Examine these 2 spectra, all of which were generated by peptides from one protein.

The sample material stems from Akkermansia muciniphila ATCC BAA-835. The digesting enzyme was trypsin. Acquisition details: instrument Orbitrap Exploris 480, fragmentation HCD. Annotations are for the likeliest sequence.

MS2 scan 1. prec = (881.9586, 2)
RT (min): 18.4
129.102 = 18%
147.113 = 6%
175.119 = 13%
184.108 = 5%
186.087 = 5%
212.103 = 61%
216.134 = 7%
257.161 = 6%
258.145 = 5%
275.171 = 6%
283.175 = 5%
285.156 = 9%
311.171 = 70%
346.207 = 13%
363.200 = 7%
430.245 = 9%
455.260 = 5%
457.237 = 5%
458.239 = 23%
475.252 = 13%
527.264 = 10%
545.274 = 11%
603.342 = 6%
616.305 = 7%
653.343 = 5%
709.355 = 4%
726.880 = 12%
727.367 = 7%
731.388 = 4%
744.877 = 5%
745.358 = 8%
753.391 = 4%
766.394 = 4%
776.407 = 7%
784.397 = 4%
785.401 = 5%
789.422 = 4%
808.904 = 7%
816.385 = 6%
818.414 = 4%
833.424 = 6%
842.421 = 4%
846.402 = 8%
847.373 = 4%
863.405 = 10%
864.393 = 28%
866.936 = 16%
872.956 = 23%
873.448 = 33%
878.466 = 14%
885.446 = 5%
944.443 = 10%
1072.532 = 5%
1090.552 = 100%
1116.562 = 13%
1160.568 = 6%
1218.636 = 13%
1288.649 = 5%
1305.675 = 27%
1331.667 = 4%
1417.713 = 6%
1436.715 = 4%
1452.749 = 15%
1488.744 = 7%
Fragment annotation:
y1: 147.113
y2: 275.171
y3: 346.207
y4: 475.252
y5: 603.342
y7: 878.466
y9: 1090.552
y10: 1218.636
y11: 1305.675
y11(2+): 653.343
y12: 1452.749
y12(2+): 726.880
y13(2+): 776.407
y14(2+): 833.424
b2: 212.103
b3: 311.171
b4: 458.239
b5: 545.274
b8: 885.446
b10: 1160.568
b11: 1288.649
b12: 1417.713
b12(2+): 709.355
b13: 1488.744
b13(2+): 744.877
b14(2+): 808.904
y1-18: 129.102
y2-18: 257.161
y2-17: 258.145
y4-18: 457.237
y9-18: 1072.532
b5-18: 527.264
b7-17: 753.391
a2: 184.108
a3: 283.175
a4: 430.245
prec-18(2+): 872.956
prec-17(2+): 873.448
int SK: 216.134
int FSK: 363.200
int PDFQK: 616.305
Candidate sequences: {"(+26.02)-ANVFSKPDFQKEAQK": 0.85}

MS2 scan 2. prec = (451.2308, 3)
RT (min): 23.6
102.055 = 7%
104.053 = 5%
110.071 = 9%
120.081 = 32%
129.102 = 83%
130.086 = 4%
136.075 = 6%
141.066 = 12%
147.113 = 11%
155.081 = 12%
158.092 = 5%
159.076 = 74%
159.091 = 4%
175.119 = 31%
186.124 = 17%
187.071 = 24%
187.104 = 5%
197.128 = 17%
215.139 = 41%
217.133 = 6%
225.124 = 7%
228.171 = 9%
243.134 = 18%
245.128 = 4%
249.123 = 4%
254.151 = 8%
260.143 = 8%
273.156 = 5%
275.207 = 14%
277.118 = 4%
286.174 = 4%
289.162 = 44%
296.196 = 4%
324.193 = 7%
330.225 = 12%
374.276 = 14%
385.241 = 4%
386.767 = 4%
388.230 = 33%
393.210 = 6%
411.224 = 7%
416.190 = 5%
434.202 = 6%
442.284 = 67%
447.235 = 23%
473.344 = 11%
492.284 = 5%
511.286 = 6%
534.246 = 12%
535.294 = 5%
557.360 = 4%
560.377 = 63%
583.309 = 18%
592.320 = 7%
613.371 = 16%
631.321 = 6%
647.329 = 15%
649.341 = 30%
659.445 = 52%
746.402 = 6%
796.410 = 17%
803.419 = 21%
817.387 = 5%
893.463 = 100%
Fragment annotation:
y1: 175.119
y3: 289.162
y4: 388.230
y5: 535.294
y6: 592.320
y7: 649.341
y8: 796.410
y9: 893.463
y9(2+): 447.235
y10(2+): 511.286
y12(2+): 583.309
b2: 187.071
b9: 817.387
y1-17: 158.092
a2: 159.076
int GK: 186.124
int PF-28: 217.133
int PF: 245.128
int SGK: 273.156
immonium F: 120.081
Candidate sequences: {"DASGKPFGGFVGGR": 0.99}

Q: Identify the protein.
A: Thioredoxin domain (Amuc_0147, B2ULU7).

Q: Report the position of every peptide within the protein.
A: ANVFSKPDFQKEAQK (59-73), DASGKPFGGFVGGR (115-128).

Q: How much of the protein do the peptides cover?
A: They cover 29 of 321 residues (9%).